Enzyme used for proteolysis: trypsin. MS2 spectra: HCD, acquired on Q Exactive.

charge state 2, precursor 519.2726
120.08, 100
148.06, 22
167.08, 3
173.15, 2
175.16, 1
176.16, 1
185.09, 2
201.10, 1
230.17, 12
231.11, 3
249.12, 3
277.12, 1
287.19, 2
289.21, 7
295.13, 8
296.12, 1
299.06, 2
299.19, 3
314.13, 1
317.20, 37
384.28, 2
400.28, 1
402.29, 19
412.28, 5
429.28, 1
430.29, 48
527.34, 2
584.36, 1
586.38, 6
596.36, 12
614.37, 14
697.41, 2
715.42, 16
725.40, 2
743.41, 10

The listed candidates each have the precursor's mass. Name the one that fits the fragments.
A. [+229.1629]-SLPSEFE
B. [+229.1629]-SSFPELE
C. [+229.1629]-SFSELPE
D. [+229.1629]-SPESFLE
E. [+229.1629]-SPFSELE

Option A, [+229.1629]-SLPSEFE. Per candidate, the matched b and y ions number 7 for A, 2 for B, 2 for C, 2 for D and 2 for E.

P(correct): 0.99
Assigned peaks:
| m/z | ion |
|---|---|
| 120.08 | F immonium |
| 430.29 | b2 |
| 317.20 | b1 |
| 148.06 | y1 |
| 402.29 | a2 |
| 715.42 | a5 |
| 614.37 | b4 |
| 230.17 | tag ion |
| 596.36 | b4-H2O |
| 743.41 | b5 |
| 295.13 | y2 |
| 289.21 | a1 |
| 586.38 | a4 |
| 412.28 | b2-H2O |
| 167.08 | int. PS-H2O |
| 527.34 | b3 |
| 725.40 | b5-H2O |
| 185.09 | int. PS |
| 314.13 | int. PSE |
| 296.12 | int. PSE-H2O |
| 277.12 | y2-H2O |